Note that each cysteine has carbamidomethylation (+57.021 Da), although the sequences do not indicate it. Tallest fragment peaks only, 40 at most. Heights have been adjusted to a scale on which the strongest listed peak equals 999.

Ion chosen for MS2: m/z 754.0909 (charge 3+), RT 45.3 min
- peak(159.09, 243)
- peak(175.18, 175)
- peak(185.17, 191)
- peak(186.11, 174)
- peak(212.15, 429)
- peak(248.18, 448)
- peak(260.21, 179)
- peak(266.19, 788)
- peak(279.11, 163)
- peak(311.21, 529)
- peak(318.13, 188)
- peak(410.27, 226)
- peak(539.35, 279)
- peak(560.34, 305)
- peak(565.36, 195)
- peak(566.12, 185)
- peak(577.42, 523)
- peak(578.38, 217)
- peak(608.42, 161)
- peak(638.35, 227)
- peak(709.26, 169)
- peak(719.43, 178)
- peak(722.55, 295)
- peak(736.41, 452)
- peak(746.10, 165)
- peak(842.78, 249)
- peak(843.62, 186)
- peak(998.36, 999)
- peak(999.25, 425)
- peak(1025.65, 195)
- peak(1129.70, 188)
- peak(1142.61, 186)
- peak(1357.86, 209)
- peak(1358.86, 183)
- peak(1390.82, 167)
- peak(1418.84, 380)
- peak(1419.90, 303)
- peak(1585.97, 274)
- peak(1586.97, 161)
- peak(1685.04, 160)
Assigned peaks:
  212.15 y3²⁺
  248.18 b2-H2O
  260.21 y2
  266.19 b2
  560.34 y5-NH3
  565.36 y10²⁺
  577.42 y5
  578.38 y5 iso1
  709.26 b12²⁺
  842.78 b15²⁺
  998.36 y18²⁺
  1129.70 y10
  1357.86 y12
  1358.86 y12 iso1
  1585.97 y14
  1586.97 y14 iso1
  1685.04 y15
Candidate sequences:
* HKPNVVEVIDERPAVPGYIK 0.90
Modifications: none; Monoisotopic mass: 2259.2376 Da; Bonds covered: 9 of 19; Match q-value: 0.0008; Source protein: Mevalonate kinase (Tb04.1D20.470, Q57Y11); Position in protein: 51-70; Organism: Trypanosoma brucei; Stretches of unproven order: H1-K2, P3-V5, E7-V8, I9-D10, E11-R12, P13-V15, P16-G17, I19-K20

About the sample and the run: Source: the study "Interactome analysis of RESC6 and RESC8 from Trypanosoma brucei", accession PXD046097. Species: Trypanosoma brucei. The sample: strain: procyclic form 29-13; material: mitochondrial extract; extract: streptavidin pulldown of biotinylated proteins; genotype: RESC8-TurboID, RESC14 RNAi. Protein cleavage by trypsin. The instrument was Orbitrap Fusion Lumos, and the fragmentation method was HCD. Low-resolution MS/MS; allow 0.5 m/z on fragment masses.